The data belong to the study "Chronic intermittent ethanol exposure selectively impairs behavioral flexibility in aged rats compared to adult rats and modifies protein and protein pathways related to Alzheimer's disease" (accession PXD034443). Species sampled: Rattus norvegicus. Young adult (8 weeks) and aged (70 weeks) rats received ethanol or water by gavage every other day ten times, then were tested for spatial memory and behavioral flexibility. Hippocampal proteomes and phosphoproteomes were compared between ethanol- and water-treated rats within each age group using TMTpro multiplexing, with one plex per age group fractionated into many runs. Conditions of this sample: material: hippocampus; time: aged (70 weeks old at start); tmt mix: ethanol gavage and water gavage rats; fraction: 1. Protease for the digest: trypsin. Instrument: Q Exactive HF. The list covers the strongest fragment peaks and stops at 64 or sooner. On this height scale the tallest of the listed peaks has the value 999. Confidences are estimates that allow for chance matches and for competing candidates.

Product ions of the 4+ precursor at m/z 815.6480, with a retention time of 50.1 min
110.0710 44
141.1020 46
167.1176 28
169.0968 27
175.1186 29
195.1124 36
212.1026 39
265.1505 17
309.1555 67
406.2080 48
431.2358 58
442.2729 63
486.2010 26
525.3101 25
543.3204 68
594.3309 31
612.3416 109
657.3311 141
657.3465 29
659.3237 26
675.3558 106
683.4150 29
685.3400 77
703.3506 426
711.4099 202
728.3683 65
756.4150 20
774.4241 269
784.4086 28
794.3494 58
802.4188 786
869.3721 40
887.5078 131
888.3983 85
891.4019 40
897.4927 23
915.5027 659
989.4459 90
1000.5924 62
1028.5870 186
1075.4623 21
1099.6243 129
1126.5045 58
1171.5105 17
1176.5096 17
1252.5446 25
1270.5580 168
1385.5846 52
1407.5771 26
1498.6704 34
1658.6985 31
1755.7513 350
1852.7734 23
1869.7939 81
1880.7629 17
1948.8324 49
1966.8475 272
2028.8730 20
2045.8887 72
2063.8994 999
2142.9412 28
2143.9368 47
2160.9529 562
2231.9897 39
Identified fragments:
ion	m/z
imm(H)	110.0710
AP-CO internal	141.1020
PP-CO internal	167.1176
AP internal	169.0968
y1	175.1186
PP internal	195.1124
PN internal	212.1026
PPN internal	309.1555
PPPN internal	406.2080
y4	431.2358
b1	442.2729
PC[Carbamidomethyl]LD internal	486.2010
b2-H2O	525.3101
b2	543.3204
y6	657.3311
a3	675.3558
b3-H2O	685.3400
b3	703.3506
y7	728.3683
a4	774.4241
b4-H2O	784.4086
b4	802.4188
y16-H2O++	869.3721
a5	887.5078
y8	888.3983
b5-H2O	897.4927
b5	915.5027
y9	989.4459
a6	1000.5924
b6	1028.5870
b7	1099.6243
y10	1126.5045
y12-H2O	1252.5446
y12	1270.5580
y13	1385.5846
y14	1498.6704
y15	1658.6985
y16	1755.7513
y17-NH3	1852.7734
y17	1869.7939
y18-H2O	1948.8324
y18	1966.8475
y19-H2O	2045.8887
y19	2063.8994
y20-H2O	2142.9412
y20-NH3	2143.9368
y20	2160.9529
y21	2231.9897
Putative IDs:
1. [TMTpro]-HTC[Carbamidomethyl]VLIAPPPNPC[Carbamidomethyl]LDGSHTC[Carbamidomethyl]APEGQAR | confident, 99%
Mods: a TMTpro tag on the N-terminus, carbamidomethylation on C3, carbamidomethylation on C13 and carbamidomethylation on C20
Theoretical neutral mass: 3258.5657 Da
Matched intensity: 91%
Bond coverage: 22 of 26
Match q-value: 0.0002
Taxon: Rattus norvegicus